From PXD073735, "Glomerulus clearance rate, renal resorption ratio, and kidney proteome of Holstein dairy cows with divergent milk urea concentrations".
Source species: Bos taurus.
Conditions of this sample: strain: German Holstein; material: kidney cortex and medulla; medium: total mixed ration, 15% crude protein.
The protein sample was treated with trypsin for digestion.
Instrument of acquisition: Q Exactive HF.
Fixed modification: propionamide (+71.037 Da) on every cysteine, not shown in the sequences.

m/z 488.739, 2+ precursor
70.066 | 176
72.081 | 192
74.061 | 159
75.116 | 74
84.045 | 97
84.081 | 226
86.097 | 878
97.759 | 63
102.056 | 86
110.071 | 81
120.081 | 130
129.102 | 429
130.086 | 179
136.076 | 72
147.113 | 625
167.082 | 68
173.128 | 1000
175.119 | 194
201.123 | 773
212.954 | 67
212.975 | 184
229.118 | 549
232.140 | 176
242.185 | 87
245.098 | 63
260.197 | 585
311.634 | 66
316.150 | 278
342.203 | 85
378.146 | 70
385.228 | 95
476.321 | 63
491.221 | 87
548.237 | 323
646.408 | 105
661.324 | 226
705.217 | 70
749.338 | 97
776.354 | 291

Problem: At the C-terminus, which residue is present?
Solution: Arginine, written R.

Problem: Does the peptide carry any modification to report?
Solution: No, there is none to report.

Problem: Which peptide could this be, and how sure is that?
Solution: TVDLGSGDGR, probability 99%

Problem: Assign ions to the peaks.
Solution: 175.119 (y1), 232.140 (y2), 491.221 (y5), 548.237 (y6), 661.324 (y7), 776.354 (y8), 201.123 (b2), 316.150 (b3), 74.061 (a1), 173.128 (a2), 229.118 (internal DL), 72.081 (Imm-V), 86.097 (Imm-L/I)

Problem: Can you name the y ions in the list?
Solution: y1, y2, y5, y6, y7 and y8.

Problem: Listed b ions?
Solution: b2 and b3.

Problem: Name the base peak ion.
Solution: That peak, m/z 173.128, is a2: the first 2 residues (TV), charge 1+, minus CO.

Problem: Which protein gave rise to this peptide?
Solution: Adenine nucleotide translocase lysine methyltransferase (ANTKMT, A0AAA9SSB0), residues 79 to 88.